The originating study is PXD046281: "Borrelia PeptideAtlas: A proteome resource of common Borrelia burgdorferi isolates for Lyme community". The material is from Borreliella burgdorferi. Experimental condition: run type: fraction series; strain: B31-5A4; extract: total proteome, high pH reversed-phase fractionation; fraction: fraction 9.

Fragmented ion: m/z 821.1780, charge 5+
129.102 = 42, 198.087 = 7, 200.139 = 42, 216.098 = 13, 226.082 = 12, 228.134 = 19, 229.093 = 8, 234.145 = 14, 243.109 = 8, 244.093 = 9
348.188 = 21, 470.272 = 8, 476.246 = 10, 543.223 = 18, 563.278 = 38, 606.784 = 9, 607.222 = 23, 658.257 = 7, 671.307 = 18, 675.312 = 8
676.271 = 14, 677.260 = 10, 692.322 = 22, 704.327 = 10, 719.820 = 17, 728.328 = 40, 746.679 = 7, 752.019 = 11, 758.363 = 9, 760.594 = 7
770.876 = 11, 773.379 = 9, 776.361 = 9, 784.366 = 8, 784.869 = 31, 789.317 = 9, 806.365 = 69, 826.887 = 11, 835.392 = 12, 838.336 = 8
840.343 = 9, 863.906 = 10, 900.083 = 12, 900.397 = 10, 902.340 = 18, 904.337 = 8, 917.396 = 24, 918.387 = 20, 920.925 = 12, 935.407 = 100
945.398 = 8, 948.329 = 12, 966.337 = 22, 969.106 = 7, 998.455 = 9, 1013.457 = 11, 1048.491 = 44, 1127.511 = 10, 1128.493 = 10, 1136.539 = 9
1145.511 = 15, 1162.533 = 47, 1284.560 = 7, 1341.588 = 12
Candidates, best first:
1. NLKNTSN(deam)HTNSENLTGNSTKNPSENNQNLENESQNSK 70%
2. NLKN(deam)TSNHTNSENLTGNSTKNPSENNQNLENESQNSK 15%
3. NLKNTSNHTN(deam)SENLTGNSTKNPSENNQNLENESQNSK 10%
Too few site-determining ions to place the modification firmly.
Fragment assignments for the first candidate: 935.407 y8 | 806.365 y7 | 1162.533 y10 | 1048.491 y9 | 129.102 y1-H2O | 200.139 a2 | 728.328 b13²⁺ | 563.278 y5 | 784.869 b14²⁺ | 917.396 y8-H2O | 692.322 y6 | 348.188 y3 | 918.387 y8-NH3 | 228.134 b2 | 671.307 b12²⁺ | 719.820 b13-NH3²⁺ | 1145.511 y10-NH3 | 234.145 y2 | 216.098 int. NT | 920.925 b17²⁺ | 226.082 int. EN-H2O | 900.083 b25³⁺ | 835.392 b15²⁺ | 826.887 b15-NH3²⁺ | 1127.511 b21-NH3²⁺ | 476.246 y4 | 863.906 b16²⁺ | 776.361 b14-NH3²⁺ | 773.379 b7 | 606.784 b11²⁺ | 244.093 int. EN | 229.093 int. NN | 243.109 int. NQ | 470.272 b4 | 198.087 int. NT-H2O